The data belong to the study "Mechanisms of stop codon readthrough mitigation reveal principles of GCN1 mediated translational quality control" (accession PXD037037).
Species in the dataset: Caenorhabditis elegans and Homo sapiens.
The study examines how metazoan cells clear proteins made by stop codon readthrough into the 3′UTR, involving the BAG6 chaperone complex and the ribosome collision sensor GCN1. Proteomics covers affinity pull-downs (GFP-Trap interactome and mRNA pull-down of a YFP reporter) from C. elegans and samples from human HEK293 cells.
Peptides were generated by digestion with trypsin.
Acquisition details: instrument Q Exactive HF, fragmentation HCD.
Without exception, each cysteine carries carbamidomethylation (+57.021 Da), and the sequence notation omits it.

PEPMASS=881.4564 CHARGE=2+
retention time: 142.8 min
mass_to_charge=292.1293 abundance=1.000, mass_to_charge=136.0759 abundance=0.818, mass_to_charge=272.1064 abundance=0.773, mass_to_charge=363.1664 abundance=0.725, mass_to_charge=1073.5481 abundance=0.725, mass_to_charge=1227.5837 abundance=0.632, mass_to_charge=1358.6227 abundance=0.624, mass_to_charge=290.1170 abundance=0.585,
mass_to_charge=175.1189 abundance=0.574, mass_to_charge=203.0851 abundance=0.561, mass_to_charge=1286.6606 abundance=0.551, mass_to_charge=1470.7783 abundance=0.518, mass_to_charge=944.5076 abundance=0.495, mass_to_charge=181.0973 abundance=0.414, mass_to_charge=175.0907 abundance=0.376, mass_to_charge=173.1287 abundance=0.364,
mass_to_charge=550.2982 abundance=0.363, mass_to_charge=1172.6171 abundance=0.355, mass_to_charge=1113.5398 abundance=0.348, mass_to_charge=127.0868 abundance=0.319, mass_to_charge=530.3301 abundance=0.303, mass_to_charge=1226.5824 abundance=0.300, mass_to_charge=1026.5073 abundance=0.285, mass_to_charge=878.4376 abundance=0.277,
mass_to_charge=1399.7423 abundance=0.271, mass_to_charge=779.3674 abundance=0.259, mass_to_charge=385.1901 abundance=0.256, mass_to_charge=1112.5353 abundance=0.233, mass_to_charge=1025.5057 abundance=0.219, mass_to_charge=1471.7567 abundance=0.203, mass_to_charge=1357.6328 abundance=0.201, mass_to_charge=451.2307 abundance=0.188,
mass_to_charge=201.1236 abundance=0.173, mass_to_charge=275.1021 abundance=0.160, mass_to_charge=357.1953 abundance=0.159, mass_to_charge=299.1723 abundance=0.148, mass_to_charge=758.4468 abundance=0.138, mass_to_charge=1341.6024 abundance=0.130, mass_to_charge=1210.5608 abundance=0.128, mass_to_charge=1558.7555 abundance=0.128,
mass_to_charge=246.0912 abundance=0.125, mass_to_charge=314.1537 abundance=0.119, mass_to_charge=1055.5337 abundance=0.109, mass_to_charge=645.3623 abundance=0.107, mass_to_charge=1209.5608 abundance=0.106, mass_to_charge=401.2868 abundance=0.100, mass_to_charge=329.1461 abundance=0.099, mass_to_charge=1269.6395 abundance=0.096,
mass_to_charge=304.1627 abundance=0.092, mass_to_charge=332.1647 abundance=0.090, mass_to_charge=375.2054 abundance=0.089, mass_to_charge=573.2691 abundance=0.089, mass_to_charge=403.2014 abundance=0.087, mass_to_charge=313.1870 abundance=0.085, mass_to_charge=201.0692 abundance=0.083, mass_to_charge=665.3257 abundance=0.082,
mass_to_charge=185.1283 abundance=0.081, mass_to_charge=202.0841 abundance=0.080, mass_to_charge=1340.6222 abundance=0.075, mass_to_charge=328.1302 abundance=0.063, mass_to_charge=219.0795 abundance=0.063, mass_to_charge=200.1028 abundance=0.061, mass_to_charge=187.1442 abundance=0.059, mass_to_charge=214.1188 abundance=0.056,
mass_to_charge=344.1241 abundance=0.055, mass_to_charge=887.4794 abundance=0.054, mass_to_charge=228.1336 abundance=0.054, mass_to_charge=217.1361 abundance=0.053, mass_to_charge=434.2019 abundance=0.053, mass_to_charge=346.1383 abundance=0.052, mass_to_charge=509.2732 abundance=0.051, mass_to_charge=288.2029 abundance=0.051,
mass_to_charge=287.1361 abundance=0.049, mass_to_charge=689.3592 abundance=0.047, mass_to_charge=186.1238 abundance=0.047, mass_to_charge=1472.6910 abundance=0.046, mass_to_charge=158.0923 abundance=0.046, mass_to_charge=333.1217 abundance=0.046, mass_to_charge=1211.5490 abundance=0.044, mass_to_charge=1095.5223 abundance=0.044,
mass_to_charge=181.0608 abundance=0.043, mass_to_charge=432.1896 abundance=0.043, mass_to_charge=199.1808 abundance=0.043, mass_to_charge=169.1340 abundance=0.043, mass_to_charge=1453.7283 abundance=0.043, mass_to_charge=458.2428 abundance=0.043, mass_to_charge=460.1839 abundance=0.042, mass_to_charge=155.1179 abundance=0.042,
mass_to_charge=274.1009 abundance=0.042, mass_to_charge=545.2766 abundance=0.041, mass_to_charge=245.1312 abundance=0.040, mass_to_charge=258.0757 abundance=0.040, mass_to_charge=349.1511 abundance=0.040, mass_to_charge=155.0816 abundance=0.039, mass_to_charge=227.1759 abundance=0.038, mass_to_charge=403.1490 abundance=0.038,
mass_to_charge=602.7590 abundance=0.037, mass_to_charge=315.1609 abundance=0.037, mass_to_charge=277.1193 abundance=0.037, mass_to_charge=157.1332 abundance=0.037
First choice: YQALNVEGEIDELLR (confidence 0.99)
Modifications: none | Monoisotopic mass: 1760.8945 Da | Mass error: +2.1 ppm | Intensity explained: 40% | Bonds covered: 13 of 14 | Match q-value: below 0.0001 | Protein: Aspartic protease 4 (asp-4, Q21966) | Location: 73-87 | Organism: Caenorhabditis elegans | Observed mass: 1760.898 Da
What each peak is:
136.0759,imm. Y
158.0923,y(1)-NH3
175.1189,y(1)
275.1021,b(2)-NH3
288.2029,y(2)
292.1293,b(2)
299.1723,internal-ALN
313.1870,internal-QAL
346.1383,b(3)-NH3
363.1664,b(3)
401.2868,y(3)
458.2428,b(4)-H2O
530.3301,y(4)
573.2691,b(5)-NH3
645.3623,y(5)
689.3592,b(6)
758.4468,y(6)
887.4794,y(7)
944.5076,y(8)
1055.5337,y(9)-H2O
1073.5481,y(9)
1172.6171,y(10)
1269.6395,y(11)-NH3
1286.6606,y(11)
1399.7423,y(12)
1470.7783,y(13)
Likely co-fragmented peptide: AMSIMNSFVNDVFER, charge 2, m/z 880.41; its peaks: b(2) 203.0851, b(3) 290.1170, y(2) 304.1627, b(4) 403.2014, y(3) 451.2307, y(4) 550.2982, y(5) 665.3257, y(6) 779.3674, y(7) 878.4376, y(8) 1025.5057, y(9) 1112.5353, y(10) 1226.5824